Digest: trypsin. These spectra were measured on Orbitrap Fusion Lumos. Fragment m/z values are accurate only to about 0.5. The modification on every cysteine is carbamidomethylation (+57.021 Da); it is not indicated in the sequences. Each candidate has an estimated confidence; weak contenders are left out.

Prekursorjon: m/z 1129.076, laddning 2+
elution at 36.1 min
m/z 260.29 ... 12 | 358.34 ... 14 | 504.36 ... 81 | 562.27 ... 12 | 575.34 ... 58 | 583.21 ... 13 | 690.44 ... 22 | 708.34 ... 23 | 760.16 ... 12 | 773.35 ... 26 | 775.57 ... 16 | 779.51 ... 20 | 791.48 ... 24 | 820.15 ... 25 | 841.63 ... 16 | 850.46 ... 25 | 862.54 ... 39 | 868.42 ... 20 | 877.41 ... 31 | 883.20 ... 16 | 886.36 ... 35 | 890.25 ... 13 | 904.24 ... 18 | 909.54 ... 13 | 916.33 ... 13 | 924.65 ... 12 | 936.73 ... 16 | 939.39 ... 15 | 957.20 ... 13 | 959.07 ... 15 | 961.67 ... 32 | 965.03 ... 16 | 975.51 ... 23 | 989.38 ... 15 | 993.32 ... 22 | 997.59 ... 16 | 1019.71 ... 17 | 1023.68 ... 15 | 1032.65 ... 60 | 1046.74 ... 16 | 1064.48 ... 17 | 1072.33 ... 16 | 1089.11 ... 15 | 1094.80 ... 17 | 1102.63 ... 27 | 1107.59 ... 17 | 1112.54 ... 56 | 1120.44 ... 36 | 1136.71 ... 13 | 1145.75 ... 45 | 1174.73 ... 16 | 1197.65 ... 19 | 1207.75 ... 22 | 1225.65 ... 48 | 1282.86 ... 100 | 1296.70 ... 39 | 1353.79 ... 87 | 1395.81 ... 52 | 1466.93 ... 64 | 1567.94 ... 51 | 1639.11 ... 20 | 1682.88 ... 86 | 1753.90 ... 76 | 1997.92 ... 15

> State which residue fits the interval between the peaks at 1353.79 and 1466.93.
With a residue mass of 113.08, leucine or isoleucine (L/I) matches the gap of 113.14.

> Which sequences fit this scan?
SGETEDATIAHLAVATDAPFIK (high, 99%)

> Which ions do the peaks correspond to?
y12 (1282.86), y13 (1353.79), b17 (1682.88), y4 (504.36), b18 or y17 (1753.90), y14 (1466.93), y10 (1032.65), y5 (575.34), b11 (1112.54), b14 (1395.81), y15 (1567.94), b12 (1225.65), y11 (1145.75), y8 (862.54), b13 (1296.70), parent-H2O(2+) (1120.44), y9 (961.67), y17(2+) or b18(2+) (877.41), b8-H2O (773.35), y16(2+) (820.15), y7 or b8 (791.48), b10 (975.51), y6 (690.44), y16 (1639.11), a12 (1197.65), y15-H2O(2+) or b16-H2O(2+) (775.57), b20 (1997.92), y2 (260.29)

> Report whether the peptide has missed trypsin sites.
None present.

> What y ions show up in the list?
y2, y4, y5, y6, y8, y9, y10, y11, y12, y13, y14, y15 and y16.

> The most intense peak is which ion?
You are looking at y12 at m/z 1282.86, which corresponds to the last 12 residues (HLAVATDAPFIK), charge 1+.

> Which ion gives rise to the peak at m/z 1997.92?
The peak at m/z 1997.92 is assigned to b20, which represents the first 20 residues (SGETEDATIAHLAVATDAPF), charge 1+.